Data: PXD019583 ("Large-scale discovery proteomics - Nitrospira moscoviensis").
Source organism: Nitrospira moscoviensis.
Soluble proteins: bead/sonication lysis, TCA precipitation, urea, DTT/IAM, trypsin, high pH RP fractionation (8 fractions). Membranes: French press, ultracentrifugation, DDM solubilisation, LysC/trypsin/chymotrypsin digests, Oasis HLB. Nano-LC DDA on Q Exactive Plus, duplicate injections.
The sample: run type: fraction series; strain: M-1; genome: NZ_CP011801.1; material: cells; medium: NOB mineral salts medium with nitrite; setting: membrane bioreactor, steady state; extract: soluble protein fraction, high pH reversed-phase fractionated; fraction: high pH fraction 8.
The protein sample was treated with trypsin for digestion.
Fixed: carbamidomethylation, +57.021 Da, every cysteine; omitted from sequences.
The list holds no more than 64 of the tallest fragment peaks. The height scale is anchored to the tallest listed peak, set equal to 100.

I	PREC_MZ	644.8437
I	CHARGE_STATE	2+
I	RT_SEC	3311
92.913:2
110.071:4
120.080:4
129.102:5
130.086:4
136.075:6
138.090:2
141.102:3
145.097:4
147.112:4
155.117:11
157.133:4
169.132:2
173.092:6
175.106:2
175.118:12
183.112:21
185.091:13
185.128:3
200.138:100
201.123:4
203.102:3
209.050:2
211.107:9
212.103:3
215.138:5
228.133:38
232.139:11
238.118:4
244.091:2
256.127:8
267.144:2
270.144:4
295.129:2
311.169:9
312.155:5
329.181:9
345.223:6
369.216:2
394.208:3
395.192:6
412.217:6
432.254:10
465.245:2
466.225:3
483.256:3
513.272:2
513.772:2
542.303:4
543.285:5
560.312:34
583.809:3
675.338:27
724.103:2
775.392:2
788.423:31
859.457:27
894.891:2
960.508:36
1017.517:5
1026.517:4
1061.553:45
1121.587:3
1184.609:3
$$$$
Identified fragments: y1 = 175.118 | y2 = 232.139 | y3 = 345.223 | y4 = 432.254 | y5 = 560.312 | y6 = 675.338 | y7 = 788.423 | y8 = 859.457 | y9 = 960.508 | y10 = 1061.553 | b2 = 228.133 | b3 = 329.181 | y5-H2O = 542.303 | y5-NH3 = 543.285 | b2-NH3 = 211.107 | b3-H2O = 311.169 | b3-NH3 = 312.155 | b4-H2O = 412.217 | b5-H2O = 483.256 | a2 = 200.138 | int(TA-CO) = 145.097 | int(AL-CO) = 157.133 | int(TA) = 173.092 | int(TT-CO) = 175.106 | int(SI-H2O) = 183.112 | int(TT-H2O) = 185.091 | int(AL) = 185.128 | int(SI) = 201.123 | int(TT) = 203.102 | int(LT) = 215.138 | int(DQ) = 244.091
Call: NLTTALDQSIGR, probability 99%
Elemental formula: C53H93N17O20
Precursor error: -4.2 ppm
Matched intensity: 81%
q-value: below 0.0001
Stretches of unproven order: N1-L2